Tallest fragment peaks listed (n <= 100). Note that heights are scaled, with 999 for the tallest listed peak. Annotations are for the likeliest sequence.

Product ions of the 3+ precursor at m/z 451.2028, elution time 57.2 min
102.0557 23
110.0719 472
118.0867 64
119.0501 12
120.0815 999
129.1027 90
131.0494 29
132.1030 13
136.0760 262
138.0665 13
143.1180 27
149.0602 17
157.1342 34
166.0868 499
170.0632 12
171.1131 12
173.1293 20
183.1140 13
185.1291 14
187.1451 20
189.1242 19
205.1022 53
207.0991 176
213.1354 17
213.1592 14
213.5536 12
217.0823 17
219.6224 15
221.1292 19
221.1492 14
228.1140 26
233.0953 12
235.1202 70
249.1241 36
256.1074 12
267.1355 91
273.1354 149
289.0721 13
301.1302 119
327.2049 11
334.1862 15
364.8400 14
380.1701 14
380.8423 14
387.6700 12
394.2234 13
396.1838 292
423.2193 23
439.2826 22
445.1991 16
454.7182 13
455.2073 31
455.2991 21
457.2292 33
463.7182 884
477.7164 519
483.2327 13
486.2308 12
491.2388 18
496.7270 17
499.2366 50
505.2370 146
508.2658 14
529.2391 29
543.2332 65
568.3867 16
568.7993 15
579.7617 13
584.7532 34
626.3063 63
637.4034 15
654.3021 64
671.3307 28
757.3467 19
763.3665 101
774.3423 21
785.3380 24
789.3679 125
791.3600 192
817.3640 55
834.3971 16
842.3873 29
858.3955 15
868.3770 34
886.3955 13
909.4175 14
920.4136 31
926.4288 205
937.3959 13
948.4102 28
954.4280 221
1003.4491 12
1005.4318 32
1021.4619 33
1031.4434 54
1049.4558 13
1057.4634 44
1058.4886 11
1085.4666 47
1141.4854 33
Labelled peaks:
m/z 166.0868: y1
m/z 267.1355: y2
m/z 301.1302: b2
m/z 791.3600: b6
m/z 396.1838: b6^2
m/z 954.4280: b7
m/z 477.7164: b7^2
m/z 1085.4666: b8
m/z 543.2332: b8^2
m/z 249.1241: y2-18
m/z 387.6700: b6-17^2
m/z 937.3959: b7-17
m/z 584.7532: b9-18^2
m/z 273.1354: a2
m/z 763.3665: a6
m/z 926.4288: a7
m/z 1057.4634: a8
m/z 445.1991: p-18^3
m/z 205.1022: int(MT-28)
m/z 233.0953: int(MT)
m/z 483.2327: int(YYR)
m/z 491.2388: int(YRGN)
m/z 110.0719: imm. H
m/z 120.0815: imm. F
m/z 136.0760: imm. Y
Peptide matches: {"HYYRGNYMTF": "99%"}
Modifications: none
Chemical formula: C63H82N16O16S
Intensity explained: 60%
Bonds covered: 5 of 9
Taxon: Homo sapiens
Neutral mass: 1350.587 Da
Order taken from the database: H1-Y2, Y3-N6

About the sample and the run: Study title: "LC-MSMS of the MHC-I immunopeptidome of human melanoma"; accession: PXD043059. Material from Homo sapiens was analysed. Sample details: extract: MHC class I immunoprecipitated peptides. Note that the peptides were measured with no protease digestion. Tandem mass spectra were obtained on orbitrap.